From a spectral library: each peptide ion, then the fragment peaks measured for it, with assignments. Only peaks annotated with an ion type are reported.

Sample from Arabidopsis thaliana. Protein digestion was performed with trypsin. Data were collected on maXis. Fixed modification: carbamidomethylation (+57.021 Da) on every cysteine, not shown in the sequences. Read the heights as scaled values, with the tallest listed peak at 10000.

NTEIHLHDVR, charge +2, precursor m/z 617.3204
216.095[3303] = b2
257.165[2617] = y2-NH3
274.185[10000] = y2
327.124[2607] = b3-H2O
345.140[4153] = b3
388.208[2402] = internal-HLH
388.710[3992] = y6 2+
509.769[2048] = y8 2+
526.272[4490] = y4
595.285[2446] = b5
608.798[1530] = precursor-NH3 2+
639.357[5273] = y5
708.360[2661] = b6
759.377[1552] = y6-NH3
776.413[8525] = y6
960.453[2010] = b8
1018.539[2539] = y8
Confidence: 99%

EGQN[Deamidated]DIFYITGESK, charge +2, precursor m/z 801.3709
234.144[1238] = y2
287.134[1479] = a3
297.119[4673] = b3-H2O
315.129[1321] = b3
344.144[3994] = internal-N[Deamidated]DI
359.122[929] = internal-QN[Deamidated]D
420.208[4392] = y4
521.257[8643] = y5
527.173[6294] = b5-H2O
545.185[994] = b5
634.340[6133] = y6
640.256[2854] = b6-H2O
699.331[802] = y12-H2O 2+
787.326[2389] = b7-H2O
797.404[9092] = y7
944.472[10000] = y8
1057.557[4895] = y9
1287.611[6519] = y11
Confidence: 98%